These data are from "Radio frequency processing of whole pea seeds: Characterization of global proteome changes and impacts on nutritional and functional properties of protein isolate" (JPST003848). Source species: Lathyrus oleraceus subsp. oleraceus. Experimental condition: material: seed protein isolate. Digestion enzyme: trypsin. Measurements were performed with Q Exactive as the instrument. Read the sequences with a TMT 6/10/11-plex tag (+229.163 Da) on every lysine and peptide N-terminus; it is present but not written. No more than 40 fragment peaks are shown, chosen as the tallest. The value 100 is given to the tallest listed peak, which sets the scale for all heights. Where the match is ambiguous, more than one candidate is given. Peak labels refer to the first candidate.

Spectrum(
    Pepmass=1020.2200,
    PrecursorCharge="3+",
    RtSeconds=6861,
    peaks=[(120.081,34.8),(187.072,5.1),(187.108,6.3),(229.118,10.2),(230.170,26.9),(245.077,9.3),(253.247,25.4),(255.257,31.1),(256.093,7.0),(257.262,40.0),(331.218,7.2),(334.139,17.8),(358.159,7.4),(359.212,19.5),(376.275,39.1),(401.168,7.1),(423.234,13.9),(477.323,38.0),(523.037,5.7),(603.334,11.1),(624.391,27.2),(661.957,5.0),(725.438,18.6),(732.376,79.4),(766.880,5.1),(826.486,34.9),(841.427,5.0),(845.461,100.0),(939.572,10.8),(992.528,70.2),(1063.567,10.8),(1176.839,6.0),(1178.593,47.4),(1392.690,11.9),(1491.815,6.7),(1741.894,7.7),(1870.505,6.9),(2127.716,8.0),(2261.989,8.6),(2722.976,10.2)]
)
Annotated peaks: 376.275 is y(1) +K, 477.323 is y(2) +T, 624.391 is y(3) +F, 725.438 is y(4) +T, 826.486 is y(5) +T, 939.572 is y(6) +L, 359.212 is b(1) +E, 603.334 is b(3) +PF, 732.376 is b(4) +E, 845.461 is b(5) +L, 992.528 is b(6) +F, 1063.567 is b(7) +A, 1178.593 is b(8) +D, 1392.690 is b(10) +VD, 331.218 is a(1), 187.072 is AD internal, 187.108 is SV internal, 229.118 is LD internal, 245.077 is DE internal, 334.139 is FAD internal, 358.159 is LDE internal, 401.168 is ADVD internal, 120.081 is Imm-F, 230.170 is whole tag
Peptide candidates: {"EPFELFADVDASVLDELLTTFTK": "very high"}
Theoretical neutral mass: 3057.6204 Da | Precursor mass error: +5.8 ppm | Bond coverage: 14 of 22 | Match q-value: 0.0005 | Specificity: one end was not made by the enzyme